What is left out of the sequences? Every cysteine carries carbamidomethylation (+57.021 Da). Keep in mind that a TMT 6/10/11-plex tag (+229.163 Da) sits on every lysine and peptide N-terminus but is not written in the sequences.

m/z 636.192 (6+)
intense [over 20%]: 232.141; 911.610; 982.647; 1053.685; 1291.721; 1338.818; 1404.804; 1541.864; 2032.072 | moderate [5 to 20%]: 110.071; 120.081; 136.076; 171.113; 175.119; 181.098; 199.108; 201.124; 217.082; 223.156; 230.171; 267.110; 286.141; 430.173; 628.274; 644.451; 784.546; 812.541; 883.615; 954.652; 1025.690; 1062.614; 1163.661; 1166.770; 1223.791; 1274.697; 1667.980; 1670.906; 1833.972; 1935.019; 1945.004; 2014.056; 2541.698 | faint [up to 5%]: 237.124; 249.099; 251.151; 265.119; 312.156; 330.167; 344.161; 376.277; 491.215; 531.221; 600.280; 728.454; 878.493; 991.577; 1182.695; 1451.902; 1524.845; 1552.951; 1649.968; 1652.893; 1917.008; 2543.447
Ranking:
1) GKPAVAALGDLTDLPTYEHIQTALSSKDGR (0.99)
Mods: only the fixed ones | Chemical formula: C160[13C]12H282N41[15N]3O52 | Calculated monoisotopic mass: 3811.1088 Da | Cleavages seen: 24 of 29 | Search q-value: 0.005 | Taxon: Homo sapiens | Neutral mass: 3811.108 Da | Order not shown by the fragments: G1-K2, P3-A4, S25-D28
What each peak is:
| m/z | ion |
|---|---|
| 110.071 | imm H |
| 136.076 | imm Y |
| 171.113 | int. AV |
| 175.119 | y1+ |
| 181.098 | int. PT-H2O |
| 199.108 | int. PT |
| 201.124 | int. LS |
| 217.082 | int. TD |
| 223.156 | int. HI-CO |
| 230.171 | cleaved tag |
| 232.141 | y2+ |
| 237.124 | int. TY-CO |
| 249.099 | int. EH-H2O |
| 251.151 | int. HI |
| 265.119 | int. TY |
| 267.110 | int. EH |
| 286.141 | int. LGD |
| 312.156 | int. DLT-H2O |
| 330.167 | int. DLT |
| 430.173 | int. YEH |
| 491.215 | int. PTYE |
| 531.221 | int. TYEH |
| 628.274 | int. PTYEH |
| 644.451 | b2+ |
| 784.546 | a4+ |
| 812.541 | b4+ |
| 878.493 | y6+ |
| 883.615 | a5+ |
| 911.610 | b5+ |
| 954.652 | a6+ |
| 982.647 | b6+ |
| 991.577 | y7+ |
| 1025.690 | a7+ |
| 1053.685 | b7+ |
| 1062.614 | y8+ |
| 1163.661 | y9+ |
| 1166.770 | b8+ |
| 1223.791 | b9+ |
| 1274.697 | y10-NH3+ |
| 1291.721 | y10+ |
| 1338.818 | b10+ |
| 1404.804 | y11+ |
| 1451.902 | b11+ |
| 1524.845 | y12-NH3+ |
| 1541.864 | y12+ |
| 1552.951 | b12+ |
| 1649.968 | b13-H2O+ |
| 1652.893 | y13-H2O+ |
| 1667.980 | b13+ |
| 1670.906 | y13+ |
| 1833.972 | y14+ |
| 1917.008 | y15-H2O+ |
| 1935.019 | y15+ |
| 2014.056 | y16-H2O+ |
| 2032.072 | y16+ |

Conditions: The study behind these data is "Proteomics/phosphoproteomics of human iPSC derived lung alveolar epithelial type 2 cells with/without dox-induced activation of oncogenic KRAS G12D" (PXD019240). The sample material stems from Homo sapiens. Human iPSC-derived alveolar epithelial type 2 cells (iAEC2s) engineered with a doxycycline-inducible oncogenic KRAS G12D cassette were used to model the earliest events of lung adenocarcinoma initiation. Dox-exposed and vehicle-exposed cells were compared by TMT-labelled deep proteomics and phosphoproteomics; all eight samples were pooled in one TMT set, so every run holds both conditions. Sample details: strain: iPSC line with NKX2-1 GFP and SFTPC tdTomato reporters; material: iPSC-derived alveolar epithelial type 2 cells; genotype: doxycycline-inducible KRAS G12D in AAVS1; extract: whole proteome; tmt mix: doxycycline vs vehicle. The protease here was trypsin. The mass spectrometer used for acquisition was Q Exactive HF-X. Charge deconvolution was applied to those fragments whose charge was readable.